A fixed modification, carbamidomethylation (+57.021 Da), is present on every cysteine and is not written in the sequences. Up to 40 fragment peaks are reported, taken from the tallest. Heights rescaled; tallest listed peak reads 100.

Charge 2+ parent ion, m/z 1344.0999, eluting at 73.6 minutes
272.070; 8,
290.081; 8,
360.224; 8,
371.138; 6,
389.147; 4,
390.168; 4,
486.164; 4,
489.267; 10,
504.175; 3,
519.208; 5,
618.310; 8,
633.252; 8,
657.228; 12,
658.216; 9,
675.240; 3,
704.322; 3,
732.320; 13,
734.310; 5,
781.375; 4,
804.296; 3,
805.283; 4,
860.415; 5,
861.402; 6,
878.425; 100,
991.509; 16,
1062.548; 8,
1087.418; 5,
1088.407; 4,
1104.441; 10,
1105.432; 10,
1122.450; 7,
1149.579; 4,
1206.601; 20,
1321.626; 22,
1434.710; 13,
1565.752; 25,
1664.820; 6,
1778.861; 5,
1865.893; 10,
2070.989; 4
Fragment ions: 360.22: y3; 489.27: y4; 618.31: y5; 781.38: y6; 878.43: y7; 991.51: y8; 1062.55: y9; 1149.58: y10; 1206.60: y11; 1321.63: y12; 1434.71: y13; 1565.75: y14; 1664.82: y15; 1778.86: y16; 1865.89: y17; 290.08: b2; 389.15: b3; 504.18: b4; 675.24: b6; 1122.45: b10; 860.42: y7-H2O; 861.40: y7-NH3; 272.07: b2-H2O; 371.14: b3-H2O; 486.16: b4-H2O; 657.23: b6-H2O; 658.22: b6-NH3; 804.30: b7-H2O; 805.28: b7-NH3; 1104.44: b10-H2O; 1105.43: b10-NH3; 390.17: int PYE; 519.21: int PYEE; 633.25: int PYEEN; 732.32: int PYEENV
Interpretation: ECVDNGFSNVMIDGSALPYEENVK (prob. 99%)
Calculated mass: 2686.1891 Da
Precursor error: -1.4 ppm
Intensity explained: 95%
Backbone bonds with an ion: 19 of 23
From protein: fructose-bisphosphate aldolase (EHI_098570, C4LXD7)
Protein positions: 110-133
Neutral mass: 2686.185 Da
Order taken from the database: E1-C2, N5-G6, N22-K24

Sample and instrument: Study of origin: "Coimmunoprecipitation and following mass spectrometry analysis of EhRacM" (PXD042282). Sample origin: Entamoeba histolytica HM-1:IMSS. Sample conditions: strain: HM-1:IMSS; material: trophozoites; genotype: empty vector (pEhEx-HA mock); treatment: DSP crosslinking; medium: BIS medium; extract: anti-HA co-immunoprecipitation eluate. Protease used: trypsin. Note that the instrument was Orbitrap Fusion Lumos.